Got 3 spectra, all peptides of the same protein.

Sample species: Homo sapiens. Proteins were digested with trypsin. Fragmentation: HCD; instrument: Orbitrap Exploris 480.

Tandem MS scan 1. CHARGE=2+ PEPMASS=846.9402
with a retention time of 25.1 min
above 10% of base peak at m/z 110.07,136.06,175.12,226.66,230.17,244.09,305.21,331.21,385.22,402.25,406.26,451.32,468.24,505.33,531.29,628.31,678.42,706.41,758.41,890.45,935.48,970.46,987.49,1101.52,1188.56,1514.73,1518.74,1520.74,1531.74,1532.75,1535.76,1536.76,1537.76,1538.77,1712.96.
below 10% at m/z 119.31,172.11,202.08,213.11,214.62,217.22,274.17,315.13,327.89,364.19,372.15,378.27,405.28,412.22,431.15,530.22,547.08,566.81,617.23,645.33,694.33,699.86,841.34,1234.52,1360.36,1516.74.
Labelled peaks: 175.12 is y1 +R, 331.21 is y3 +GV, 402.25 is y4 +A, 531.29 is y5 +E, 645.33 is y6 +N, 758.41 is y7 +I, 987.49 is y9 +ND, 1101.52 is y10 +N, 1188.56 is y11 +S, 406.26 is b1 +(tmtpro)-T, 505.33 is b2 +V, 706.41 is b4 +SN, 935.48 is b6 +ND, 385.22 is y4-NH3, 628.31 is y6-NH3, 970.46 is y9-NH3, 378.27 is a1, 315.13 is int NEA, 372.15 is int NEAG, 431.15 is int SNND, 305.21 is whole tag
Suggested sequence: (tmtpro)-TVSNNDINEAGVR
How sure: 99%
Not ruled out: none

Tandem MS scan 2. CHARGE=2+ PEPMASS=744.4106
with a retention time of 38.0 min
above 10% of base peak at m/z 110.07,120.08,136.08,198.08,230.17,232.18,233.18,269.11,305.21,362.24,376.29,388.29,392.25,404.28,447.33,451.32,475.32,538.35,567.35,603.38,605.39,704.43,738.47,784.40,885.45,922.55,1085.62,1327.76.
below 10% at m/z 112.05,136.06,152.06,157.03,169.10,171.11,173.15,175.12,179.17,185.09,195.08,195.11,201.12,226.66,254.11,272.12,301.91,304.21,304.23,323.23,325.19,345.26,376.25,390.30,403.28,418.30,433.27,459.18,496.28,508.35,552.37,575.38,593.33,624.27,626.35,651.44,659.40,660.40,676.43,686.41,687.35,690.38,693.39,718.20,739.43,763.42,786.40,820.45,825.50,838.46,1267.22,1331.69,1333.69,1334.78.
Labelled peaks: 451.32 is y1 +K(tmtpro), 687.35 is y3 +SC(mmts), 784.40 is y4 +P, 885.45 is y5 +T, 362.24 is b1 +(tmtpro)-G, 475.32 is b2 +L, 603.38 is b3 +Q, 704.43 is b4 +T, 686.41 is b4-H2O, 447.33 is a2, 575.38 is a3, 676.43 is a4, 305.21 is whole tag
Suggested sequence: (tmtpro)-GLQTPSC(mmts)K(tmtpro)
How sure: 98%
Not ruled out: none

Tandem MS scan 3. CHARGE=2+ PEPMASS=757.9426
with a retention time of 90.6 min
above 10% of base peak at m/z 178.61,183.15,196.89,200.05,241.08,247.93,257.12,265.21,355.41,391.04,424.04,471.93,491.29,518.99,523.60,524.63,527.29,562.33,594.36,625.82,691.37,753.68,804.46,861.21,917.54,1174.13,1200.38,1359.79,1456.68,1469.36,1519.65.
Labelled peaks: 491.29 is b1 +(tmtpro)-W, 562.33 is b2 +A, 691.37 is b3 +E, 804.46 is b4 +L, 917.54 is b5 +L, 257.12 is y2-H2O
Suggested sequence: (tmtpro)-WAELLPLLQQ
How sure: 98%
Not ruled out: none

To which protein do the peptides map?
Ribonuclease inhibitor (RNH1, P13489).

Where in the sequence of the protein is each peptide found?
WAELLPLLQQ (20-29), GLQTPSCK (79-86), TVSNNDINEAGVR (176-188).

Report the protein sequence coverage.
31 of the 461 residues, or 7%.